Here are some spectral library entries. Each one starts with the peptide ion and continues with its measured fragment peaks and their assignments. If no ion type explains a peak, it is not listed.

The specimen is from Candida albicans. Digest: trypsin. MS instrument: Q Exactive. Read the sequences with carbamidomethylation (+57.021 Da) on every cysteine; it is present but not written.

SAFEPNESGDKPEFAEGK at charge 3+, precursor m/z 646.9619
    (147.113 2) y1
    (159.077 7) b2
    (204.134 12) y2
    (212.103 8) int(PN)
    (244.093 3) int(NE)
    (249.124 10) int(FE-28)
    (277.118 11) int(FE)
    (306.145 7) b3
    (315.166 3) y3-18
    (323.134 2) int(EPN-18)
    (333.177 4) y3
    (341.146 6) int(EPN)
    (374.171 3) int(FEP)
    (404.214 5) y4
    (551.285 6) y5
    (600.226 5) int(PNESGD)
    (777.377 30) y7
    (808.366 10) y15-18^2+
    (808.857 3) y15-17^2+
    (905.476 11) y8
    (1077.522 7) y10
    (1164.554 26) y11
    (1275.593 4) y12-18
    (1293.606 13) y12
    (1407.635 19) y13
    (1487.675 10) y14-17
    (1504.690 100) y14
    (1780.801 4) y16
Reliability: 0.99

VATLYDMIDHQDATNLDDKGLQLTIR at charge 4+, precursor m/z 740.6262
    (254.149 10) b3-18
    (272.160 11) b3
    (522.313 13) y9^2+
    (630.393 17) y5
    (693.394 8) y12^2+
    (743.472 8) y6
    (766.394 11) y20^3+
    (779.424 8) y14^2+
    (800.500 83) y7
    (859.086 10) y22^3+
    (928.594 29) y8
    (969.493 9) y17^2+
    (1027.012 12) y18^2+
    (1027.522 22) y18^2+ isotope
    (1043.619 15) y9
    (1083.544 9) y19^2+
    (1158.645 19) y10
    (1206.604 9) y21^2+
    (2412.185 55) y21
    (2575.241 100) y22
    (2688.333 50) y23
    (2789.386 49) y24
Reliability: 0.99